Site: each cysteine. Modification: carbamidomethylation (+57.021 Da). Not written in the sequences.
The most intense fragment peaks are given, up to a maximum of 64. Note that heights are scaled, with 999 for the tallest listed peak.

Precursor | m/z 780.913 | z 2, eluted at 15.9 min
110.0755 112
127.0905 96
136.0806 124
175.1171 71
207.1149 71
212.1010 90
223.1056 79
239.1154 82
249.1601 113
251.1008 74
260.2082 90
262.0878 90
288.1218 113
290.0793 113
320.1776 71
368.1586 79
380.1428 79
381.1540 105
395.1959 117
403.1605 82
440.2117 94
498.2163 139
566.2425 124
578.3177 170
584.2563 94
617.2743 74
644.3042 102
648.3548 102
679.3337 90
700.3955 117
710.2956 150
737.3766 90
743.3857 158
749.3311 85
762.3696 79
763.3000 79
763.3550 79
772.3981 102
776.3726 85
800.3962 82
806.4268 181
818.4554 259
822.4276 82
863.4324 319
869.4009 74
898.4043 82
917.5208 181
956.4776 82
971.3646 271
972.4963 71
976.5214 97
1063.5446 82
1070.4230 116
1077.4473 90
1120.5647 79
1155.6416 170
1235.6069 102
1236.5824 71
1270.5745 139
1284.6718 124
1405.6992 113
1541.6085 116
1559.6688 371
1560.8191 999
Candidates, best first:
1) IYETHVGIATSELK (0.90)
Modified residues: none
Theoretical neutral mass: 1559.8195 Da
Explained intensity: 31%
Bond coverage: 6 of 13
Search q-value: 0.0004
Precursor neutral mass: 1559.811 Da
Residues the ladder does not order: I1-Y2, T4-H5, A9-K14
Fragment matches:
a2: 249.1601
y11++: 578.3177
b5: 644.3042
y6: 648.3548
b6: 743.3857
precursor-NH3++: 772.3981
b7: 800.3962
y8: 818.4554
y9: 917.5208
y11: 1155.6416
y12: 1284.6718
precursor: 1560.8191

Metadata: Sample from Taenia hydatigena. For digestion, trypsin was used. Acquisition instrument: TripleTOF 5600.